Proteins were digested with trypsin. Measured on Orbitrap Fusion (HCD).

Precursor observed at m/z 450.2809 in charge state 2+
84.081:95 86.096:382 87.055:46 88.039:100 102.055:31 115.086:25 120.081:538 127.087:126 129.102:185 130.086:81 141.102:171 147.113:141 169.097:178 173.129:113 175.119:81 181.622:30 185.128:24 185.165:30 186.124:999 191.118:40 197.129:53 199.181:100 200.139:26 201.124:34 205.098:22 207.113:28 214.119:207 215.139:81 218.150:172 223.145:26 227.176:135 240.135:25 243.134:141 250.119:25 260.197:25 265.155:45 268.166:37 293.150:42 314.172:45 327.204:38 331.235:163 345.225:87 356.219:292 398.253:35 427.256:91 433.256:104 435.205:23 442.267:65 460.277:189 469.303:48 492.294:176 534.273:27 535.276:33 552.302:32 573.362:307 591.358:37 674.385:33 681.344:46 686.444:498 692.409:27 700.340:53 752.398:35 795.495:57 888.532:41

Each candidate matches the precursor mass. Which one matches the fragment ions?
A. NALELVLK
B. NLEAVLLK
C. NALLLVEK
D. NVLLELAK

The answer is NVLLELAK, option D.

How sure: confident, 99%
Fragment matches:
- y1, 147.113
- y2, 218.150
- y3, 331.235
- y4, 460.277
- y5, 573.362
- y6, 686.444
- b2, 214.119
- b3, 327.204
- y1-H2O, 129.102
- y1-NH3, 130.086
- y2-H2O, 200.139
- y2-NH3, 201.124
- y4-H2O, 442.267
- b5-NH3, 552.302
- a1, 87.055
- a2, 186.124
- int LA, 185.128
- int LL-CO, 199.181
- int LE-CO, 215.139
- int LL, 227.176
- int LE, 243.134
- int ELA, 314.172
- int LLE, 356.219
- int LELA, 427.256
- int LLEL, 469.303
- immonium K-NH3, 84.081
- immonium L/I, 86.096
- immonium E, 102.055